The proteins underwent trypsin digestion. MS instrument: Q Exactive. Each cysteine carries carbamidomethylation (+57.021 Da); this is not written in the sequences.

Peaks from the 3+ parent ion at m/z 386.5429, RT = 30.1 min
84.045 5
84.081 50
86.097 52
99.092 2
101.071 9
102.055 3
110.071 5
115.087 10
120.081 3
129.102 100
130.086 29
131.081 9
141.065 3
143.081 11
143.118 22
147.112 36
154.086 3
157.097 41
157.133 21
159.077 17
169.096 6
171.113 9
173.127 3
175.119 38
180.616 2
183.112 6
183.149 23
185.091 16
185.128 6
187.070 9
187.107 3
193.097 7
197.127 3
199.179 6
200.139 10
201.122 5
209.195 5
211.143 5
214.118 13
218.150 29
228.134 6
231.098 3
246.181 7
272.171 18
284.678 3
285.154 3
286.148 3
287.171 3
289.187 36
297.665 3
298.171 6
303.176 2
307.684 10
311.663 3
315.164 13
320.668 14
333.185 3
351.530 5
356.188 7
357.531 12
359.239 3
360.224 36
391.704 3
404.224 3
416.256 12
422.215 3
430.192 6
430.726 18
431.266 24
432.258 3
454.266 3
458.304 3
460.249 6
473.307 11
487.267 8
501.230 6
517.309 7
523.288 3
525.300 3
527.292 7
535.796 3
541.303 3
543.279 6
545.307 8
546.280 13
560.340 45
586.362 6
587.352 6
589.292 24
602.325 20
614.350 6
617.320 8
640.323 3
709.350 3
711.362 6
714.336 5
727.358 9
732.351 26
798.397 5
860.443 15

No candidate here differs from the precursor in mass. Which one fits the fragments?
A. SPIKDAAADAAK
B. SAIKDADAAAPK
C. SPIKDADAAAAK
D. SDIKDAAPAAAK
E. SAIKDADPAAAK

Best fit: C

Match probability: 99%
Identified fragments: 147.11 -> y1 +K; 218.15 -> y2 +A; 289.19 -> y3 +A; 360.22 -> y4 +A; 180.62 -> y4++; 431.27 -> y5 +A; 546.28 -> y6 +D; 617.32 -> y7 +A; 732.35 -> y8 +D; 860.44 -> y9 +K; 430.73 -> y9++; 487.27 -> y10++ +I; 535.80 -> y11++ +P; 357.53 -> y11+++; 185.09 -> b2 +SP; 298.17 -> b3 +I; 541.30 -> b5 +KD; 727.36 -> b7 +AD; 798.40 -> b8 +A; 129.10 -> y1-H2O; 130.09 -> y1-NH3; 200.14 -> y2-H2O; 201.12 -> y2-NH3; 714.34 -> y8-H2O; 422.22 -> y9-NH3++; 523.29 -> b5-H2O; 297.67 -> b6-H2O++; 709.35 -> b7-H2O; 157.10 -> a2; 214.12 -> int AAA; 285.15 -> int AAAA; 315.16 -> int KDA; 430.19 -> int KDAD; 454.27 -> int PIKD; 525.30 -> int PIKDA; 84.08 -> imm K-NH3; 86.10 -> imm L/I